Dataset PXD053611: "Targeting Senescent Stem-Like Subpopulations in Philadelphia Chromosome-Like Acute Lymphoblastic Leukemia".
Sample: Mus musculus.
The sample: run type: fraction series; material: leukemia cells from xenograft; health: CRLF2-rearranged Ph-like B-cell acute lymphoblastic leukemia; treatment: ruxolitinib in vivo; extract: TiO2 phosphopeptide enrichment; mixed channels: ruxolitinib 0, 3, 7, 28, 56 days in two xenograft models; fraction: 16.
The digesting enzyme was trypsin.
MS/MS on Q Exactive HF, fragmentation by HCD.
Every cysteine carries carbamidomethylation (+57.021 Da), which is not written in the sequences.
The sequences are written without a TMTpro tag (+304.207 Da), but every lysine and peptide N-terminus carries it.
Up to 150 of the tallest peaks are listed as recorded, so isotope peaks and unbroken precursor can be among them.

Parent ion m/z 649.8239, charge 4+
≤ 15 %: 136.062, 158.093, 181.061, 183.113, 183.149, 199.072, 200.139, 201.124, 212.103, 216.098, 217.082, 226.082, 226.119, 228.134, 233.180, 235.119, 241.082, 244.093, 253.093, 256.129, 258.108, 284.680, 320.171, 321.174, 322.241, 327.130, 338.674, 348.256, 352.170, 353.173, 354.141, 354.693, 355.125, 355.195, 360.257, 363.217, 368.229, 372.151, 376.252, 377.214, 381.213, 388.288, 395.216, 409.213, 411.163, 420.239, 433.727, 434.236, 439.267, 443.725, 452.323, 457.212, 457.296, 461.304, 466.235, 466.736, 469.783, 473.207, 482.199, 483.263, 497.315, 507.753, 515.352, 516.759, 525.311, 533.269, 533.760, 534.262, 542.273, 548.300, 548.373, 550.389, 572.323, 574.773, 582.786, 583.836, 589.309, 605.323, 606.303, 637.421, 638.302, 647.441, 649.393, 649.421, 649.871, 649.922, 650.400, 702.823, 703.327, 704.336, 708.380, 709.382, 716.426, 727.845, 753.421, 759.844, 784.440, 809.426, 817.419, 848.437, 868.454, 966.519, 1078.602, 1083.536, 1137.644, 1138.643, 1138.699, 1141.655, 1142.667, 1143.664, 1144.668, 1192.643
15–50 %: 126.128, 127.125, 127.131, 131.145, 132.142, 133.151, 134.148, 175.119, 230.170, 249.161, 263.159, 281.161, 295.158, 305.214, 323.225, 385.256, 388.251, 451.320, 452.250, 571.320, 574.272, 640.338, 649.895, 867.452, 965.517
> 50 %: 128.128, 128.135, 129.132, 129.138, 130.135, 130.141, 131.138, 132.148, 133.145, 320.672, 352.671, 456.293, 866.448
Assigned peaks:
175.12  y1
385.26  y3
456.29  y4
571.32  y5
708.38  y6
354.69  y6++
809.43  y7
866.45  y8
433.73  y8++
965.52  y9
483.26  y9++
1078.60  y10
1192.64  y11
452.25  b1
589.31  b2
295.16  b2++
704.34  b3
352.67  b3++
817.42  b4
409.21  b4++
466.24  b5++
516.76  b6++
574.27  b7++
638.30  b8++
702.82  b9++
759.84  b10++
158.09  y1-NH3
368.23  y3-NH3
439.27  y4-NH3
848.44  y8-H2O
525.31  b2-CH4SO
640.34  b3-CH4SO
753.42  b4-CH4SO
507.75  b6-H2O++
1083.54  b7-CH4SO
199.07  int. TD-H2O
200.14  int. LN-CO
216.10  int. NT
217.08  int. TD
228.13  int. LN
244.09  int. DQ
253.09  int. HD
258.11  int. QE
354.14  int. THD
372.15  int. QEN
411.16  int. GTHD
305.21  cleaved tag
126.13  reporter ion
127.13  reporter ion
127.13  reporter ion
128.13  reporter ion
128.14  reporter ion
129.13  reporter ion
129.14  reporter ion
130.14  reporter ion
130.14  reporter ion
131.14  reporter ion
131.15  reporter ion
132.14  reporter ion
132.15  reporter ion
133.15  reporter ion
133.15  reporter ion
134.15  reporter ion
353.17  b3++ isotope
355.20  y6++ isotope
457.30  y4 isotope
466.74  b5++ isotope
572.32  y5 isotope
574.77  b7++ isotope
703.33  b9++ isotope
709.38  y6 isotope
867.45  y8 isotope
868.45  y8 2nd isotope
966.52  y9 isotope
Suggested sequence: M[Oxidation]HDLNTDQENLVGTHDAPIR
Estimated probability: 0.99
Mods: oxidation on M1
Molecular formula: C102[13C]7H175N31[15N]2O38S
Theoretical neutral mass: 2595.2672 Da
Error: -0.3 ppm
Intensity explained: 71%
Protein match: Mitotic checkpoint protein BUB3 (Bub3, Q9WVA3)
Neutral mass: 2595.266 Da
Order not fixed by the main ion series: P18-I19